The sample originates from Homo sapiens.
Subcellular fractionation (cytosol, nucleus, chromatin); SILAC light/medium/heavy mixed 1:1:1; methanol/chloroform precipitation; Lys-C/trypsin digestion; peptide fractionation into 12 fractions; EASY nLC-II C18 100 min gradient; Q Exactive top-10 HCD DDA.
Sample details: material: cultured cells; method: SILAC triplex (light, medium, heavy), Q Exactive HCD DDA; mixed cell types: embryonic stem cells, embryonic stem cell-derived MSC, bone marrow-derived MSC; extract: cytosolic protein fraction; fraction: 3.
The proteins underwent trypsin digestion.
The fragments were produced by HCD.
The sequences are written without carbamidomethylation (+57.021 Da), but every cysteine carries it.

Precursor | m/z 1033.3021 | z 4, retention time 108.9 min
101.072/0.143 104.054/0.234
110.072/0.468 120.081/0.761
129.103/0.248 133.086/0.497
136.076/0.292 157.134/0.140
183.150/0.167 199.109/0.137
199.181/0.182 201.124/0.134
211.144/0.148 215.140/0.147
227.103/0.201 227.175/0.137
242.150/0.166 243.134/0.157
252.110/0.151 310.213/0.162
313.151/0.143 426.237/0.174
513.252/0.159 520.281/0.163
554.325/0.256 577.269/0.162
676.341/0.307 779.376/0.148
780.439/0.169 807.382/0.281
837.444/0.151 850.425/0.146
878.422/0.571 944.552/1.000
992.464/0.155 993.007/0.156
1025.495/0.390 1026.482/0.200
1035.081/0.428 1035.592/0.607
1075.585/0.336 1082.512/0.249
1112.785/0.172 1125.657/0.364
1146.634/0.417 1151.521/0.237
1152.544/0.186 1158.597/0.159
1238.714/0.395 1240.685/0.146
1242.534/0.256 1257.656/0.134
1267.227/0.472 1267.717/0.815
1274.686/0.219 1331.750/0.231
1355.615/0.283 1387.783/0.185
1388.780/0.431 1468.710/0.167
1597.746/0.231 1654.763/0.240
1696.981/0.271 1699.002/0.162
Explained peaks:
  520.281 y4+
  944.552 y8+
  1075.585 y9+ +M
  1146.634 y10+ +A
  1274.686 y11+ +Q
  1387.783 y12+ +I
  1696.981 y15+ +PLV
  1125.657 y20++
  1238.714 y22++ +PE
  1267.227 y23++ +G
  1331.750 y24++ +E
  577.269 b5+
  676.341 b6+ +V
  807.382 b7+ +M
  878.422 b8+ +A
  1025.495 b9+ +F
  513.252 b9++
  1082.512 b10+ +G
  1242.534 b11+ +C
  1355.615 b12+ +I
  1468.710 b13+ +L
  1597.746 b14+ +E
  1654.763 b15+ +G
  129.103 y1-H2O+
  1257.656 y11-NH3+
  850.425 a8+
  183.150 int. PL-CO
  199.109 int. PT
  199.181 int. IL-CO
  211.144 int. PL
  215.140 int. TL
  227.103 int. PE
  227.175 int. IL
  242.150 int. QL
  243.134 int. LE
  310.213 int. PLV
  313.151 int. PSQ
  426.237 int. PSQL
  101.072 immonium Q
  104.054 immonium M
  120.081 immonium F
  136.076 immonium Y
Top candidate: YRDAAVMAFGCILEGPEPSQLKPLVIQAMPTLIELMK
Assignment confidence: 0.99
Monoisotopic mass: 4129.1488 Da
Explained intensity: 65%
Source protein: Importin subunit beta-1 (KPNB1, Q14974)
Location: 382-418
Species: Homo sapiens
Order taken from the database: Y1-A5, P16-E17, P18-K22, P23-V25, P30-I33, E34-K37